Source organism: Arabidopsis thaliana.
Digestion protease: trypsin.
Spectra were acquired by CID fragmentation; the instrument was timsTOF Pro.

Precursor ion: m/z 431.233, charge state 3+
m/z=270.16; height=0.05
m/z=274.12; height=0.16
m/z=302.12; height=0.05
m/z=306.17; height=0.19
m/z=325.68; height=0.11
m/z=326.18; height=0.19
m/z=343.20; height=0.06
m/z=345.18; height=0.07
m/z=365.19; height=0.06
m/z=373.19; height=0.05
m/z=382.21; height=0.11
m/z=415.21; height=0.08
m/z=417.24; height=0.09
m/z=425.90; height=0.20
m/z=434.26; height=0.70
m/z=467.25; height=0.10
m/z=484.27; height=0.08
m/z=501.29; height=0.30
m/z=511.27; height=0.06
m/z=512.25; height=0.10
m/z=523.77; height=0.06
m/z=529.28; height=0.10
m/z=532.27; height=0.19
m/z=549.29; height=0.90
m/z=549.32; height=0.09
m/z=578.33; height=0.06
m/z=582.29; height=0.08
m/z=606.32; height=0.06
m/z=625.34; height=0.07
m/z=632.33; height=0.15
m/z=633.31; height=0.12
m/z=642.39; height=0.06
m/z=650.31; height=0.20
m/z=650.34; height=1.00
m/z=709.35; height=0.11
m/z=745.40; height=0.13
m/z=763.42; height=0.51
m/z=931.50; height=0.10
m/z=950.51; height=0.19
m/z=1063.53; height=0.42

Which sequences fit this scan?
{"KVDWLTDKMR": 0.99}

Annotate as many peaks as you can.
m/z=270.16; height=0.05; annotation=?
m/z=274.12; height=0.16; annotation=?
m/z=302.12; height=0.05; annotation=?
m/z=306.17; height=0.19; annotation=y2
m/z=325.68; height=0.11; annotation=y5²⁺
m/z=326.18; height=0.19; annotation=b3-NH3
m/z=343.20; height=0.06; annotation=b3
m/z=345.18; height=0.07; annotation=?
m/z=365.19; height=0.06; annotation=?
m/z=373.19; height=0.05; annotation=?
m/z=382.21; height=0.11; annotation=y6²⁺
m/z=415.21; height=0.08; annotation=?
m/z=417.24; height=0.09; annotation=?
m/z=425.90; height=0.20; annotation=?
m/z=434.26; height=0.70; annotation=y3
m/z=467.25; height=0.10; annotation=?
m/z=484.27; height=0.08; annotation=?
m/z=501.29; height=0.30; annotation=a4
m/z=511.27; height=0.06; annotation=b4-H2O
m/z=512.25; height=0.10; annotation=b4-NH3
m/z=523.77; height=0.06; annotation=y8-H2O²⁺
m/z=529.28; height=0.10; annotation=b4
m/z=532.27; height=0.19; annotation=y4-NH3
m/z=549.29; height=0.90; annotation=y4
m/z=549.32; height=0.09; annotation=?
m/z=578.33; height=0.06; annotation=?
m/z=582.29; height=0.08; annotation=y9²⁺
m/z=606.32; height=0.06; annotation=?
m/z=625.34; height=0.07; annotation=b5-NH3
m/z=632.33; height=0.15; annotation=y5-H2O
m/z=633.31; height=0.12; annotation=y5-NH3
m/z=642.39; height=0.06; annotation=?
m/z=650.31; height=0.20; annotation=?
m/z=650.34; height=1.00; annotation=y5
m/z=709.35; height=0.11; annotation=?
m/z=745.40; height=0.13; annotation=y6-H2O
m/z=763.42; height=0.51; annotation=y6
m/z=931.50; height=0.10; annotation=y7-H2O
m/z=950.51; height=0.19; annotation=?
m/z=1063.53; height=0.42; annotation=?